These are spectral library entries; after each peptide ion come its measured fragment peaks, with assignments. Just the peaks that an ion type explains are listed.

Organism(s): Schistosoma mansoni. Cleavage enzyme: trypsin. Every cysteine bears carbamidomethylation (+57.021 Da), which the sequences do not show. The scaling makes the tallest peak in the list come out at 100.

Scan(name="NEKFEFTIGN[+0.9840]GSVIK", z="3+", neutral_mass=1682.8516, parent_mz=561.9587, peaks=[(120.081,60.3,"imm F"),(129.102,44.1,"y_1-H2O"),(130.086,12.2,"y_1-NH3"),(143.118,8.4,"IG-CO internal"),(147.113,17.0,"y_1"),(159.113,18.6,"SV-CO internal"),(171.113,6.7,"IG internal"),(187.108,4.8,"SV internal"),(216.098,4.2,"a_2"),(244.093,4.3,"b_2"),(260.197,15.8,"y_2"),(503.319,16.6,"y_5"),(618.347,14.7,"y_6"),(648.301,9.6,"b_5"),(675.368,100.0,"y_7"),(788.453,12.3,"y_8"),(795.368,8.3,"b_6"),(878.404,11.3,"b_7-H2O"),(879.387,2.9,"b_7-NH3")])
Probability: 0.99